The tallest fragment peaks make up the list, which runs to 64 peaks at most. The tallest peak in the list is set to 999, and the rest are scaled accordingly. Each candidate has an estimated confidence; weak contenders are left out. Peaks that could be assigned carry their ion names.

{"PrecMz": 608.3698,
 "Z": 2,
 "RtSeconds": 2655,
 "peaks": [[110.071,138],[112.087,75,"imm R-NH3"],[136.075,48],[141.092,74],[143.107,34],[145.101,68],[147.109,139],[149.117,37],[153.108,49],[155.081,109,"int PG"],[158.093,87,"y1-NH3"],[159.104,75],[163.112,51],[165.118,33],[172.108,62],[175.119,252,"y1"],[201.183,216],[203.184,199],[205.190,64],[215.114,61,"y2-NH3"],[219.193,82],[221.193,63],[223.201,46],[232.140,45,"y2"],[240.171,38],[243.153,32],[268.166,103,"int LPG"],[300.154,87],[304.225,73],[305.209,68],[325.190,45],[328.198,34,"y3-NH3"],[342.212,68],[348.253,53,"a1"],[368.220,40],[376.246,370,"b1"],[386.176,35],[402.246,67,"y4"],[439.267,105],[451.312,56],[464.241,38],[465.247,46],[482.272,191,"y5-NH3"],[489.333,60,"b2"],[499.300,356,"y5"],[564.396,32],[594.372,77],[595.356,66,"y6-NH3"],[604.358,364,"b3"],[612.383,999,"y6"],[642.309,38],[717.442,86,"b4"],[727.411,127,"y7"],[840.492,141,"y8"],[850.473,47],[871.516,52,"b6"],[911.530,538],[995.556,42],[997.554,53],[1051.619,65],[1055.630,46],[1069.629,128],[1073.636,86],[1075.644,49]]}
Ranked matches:
* [iTRAQ8plex]-AIDLPGLGR - 0.99
Mods: an iTRAQ 8-plex tag on the N-terminus
Elemental formula: C47[13C]7H94N15[15N]O15
Calculated mass: 1214.7290 Da
Error: -3.2 ppm
Matched intensity: 52%
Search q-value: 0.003
Protein match: Putative protein-lysine deacylase ABHD14B (ABHD14B, A0A452FQK4)
Position in protein: 66-74
Measured neutral mass: 1214.725 Da
Peptide ends: one end was not made by the enzyme
Order not shown by the fragments: none

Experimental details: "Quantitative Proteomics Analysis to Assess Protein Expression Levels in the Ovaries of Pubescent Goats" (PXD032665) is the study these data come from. Species sampled: Capra hircus. Conditions of this sample: strain: Anhui white goat; material: ovary; itraq mix: prepubertal and pubertal ovaries. Enzymatic digestion was performed using trypsin. Acquisition instrument: Q Exactive HF.